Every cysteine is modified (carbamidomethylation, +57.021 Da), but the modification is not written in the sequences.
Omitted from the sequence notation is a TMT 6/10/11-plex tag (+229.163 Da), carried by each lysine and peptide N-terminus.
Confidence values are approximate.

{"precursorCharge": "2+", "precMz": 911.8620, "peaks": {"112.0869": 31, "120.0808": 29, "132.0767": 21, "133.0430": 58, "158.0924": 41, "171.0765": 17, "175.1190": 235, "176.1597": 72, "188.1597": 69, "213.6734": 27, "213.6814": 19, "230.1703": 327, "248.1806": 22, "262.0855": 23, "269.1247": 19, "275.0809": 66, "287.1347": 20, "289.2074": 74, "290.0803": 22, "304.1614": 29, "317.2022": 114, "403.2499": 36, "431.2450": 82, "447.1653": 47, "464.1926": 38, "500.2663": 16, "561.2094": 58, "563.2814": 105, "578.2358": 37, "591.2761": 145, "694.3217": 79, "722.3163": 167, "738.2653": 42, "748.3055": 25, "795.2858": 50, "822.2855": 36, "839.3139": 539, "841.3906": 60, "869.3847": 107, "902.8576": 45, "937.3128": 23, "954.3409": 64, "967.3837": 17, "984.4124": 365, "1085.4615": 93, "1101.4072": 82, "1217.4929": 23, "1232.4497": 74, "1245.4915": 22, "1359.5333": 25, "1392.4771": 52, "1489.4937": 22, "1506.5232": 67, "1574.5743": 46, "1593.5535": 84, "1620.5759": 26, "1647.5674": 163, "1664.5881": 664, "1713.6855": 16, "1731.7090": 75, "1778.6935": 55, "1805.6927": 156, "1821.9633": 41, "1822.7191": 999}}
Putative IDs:
1. SNCMFDTCNCER | 99%
Mods: only the fixed ones
Formula: C67[13C]4H112N21[15N]O26S4
Calculated mass: 1821.7106 Da
Bond coverage: 11 of 11
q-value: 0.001
Measured neutral mass: 1821.709 Da
Fragment matches: 112.0869 (immonium R-NH3); 120.0808 (immonium F); 133.0430 (immonium C(cam)); 158.0924 (y1-NH3); 175.1190 (y1); 230.1703 (tag ion); 262.0855 (int TC); 275.0809 (int NC); 287.1347 (y2-NH3); 289.2074 (a1); 290.0803 (int CE); 304.1614 (y2); 317.2022 (b1); 403.2499 (a2); 431.2450 (b2); 447.1653 (y3-NH3); 464.1926 (y3); 561.2094 (y4-NH3); 563.2814 (a3); 578.2358 (y4); 591.2761 (b3); 694.3217 (a4); 722.3163 (b4); 738.2653 (y5); 822.2855 (y6-NH3); 839.3139 (y6); 841.3906 (a5); 869.3847 (b5); 902.8576 (p-H2O++); 937.3128 (y7-NH3); 954.3409 (y7); 967.3837 (b6-NH3); 984.4124 (b6); 1085.4615 (b7); 1101.4072 (y8); 1217.4929 (a8); 1232.4497 (y9); 1245.4915 (b8); 1359.5333 (b9); 1392.4771 (y10); 1489.4937 (y11-NH3); 1506.5232 (y11); 1822.7191 (p)

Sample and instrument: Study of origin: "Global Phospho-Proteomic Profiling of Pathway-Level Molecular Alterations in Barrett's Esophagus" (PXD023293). Derived from Homo sapiens. Sample details: material: esophageal biopsy; multiplexed: Barrett's esophagus, paired adjacent normal and non-Barrett's control biopsies. Proteins were cut into peptides with trypsin. Measured on Q Exactive HF-X. Fragment m/z values are singly charged equivalents where a charge could be assigned, and as recorded otherwise.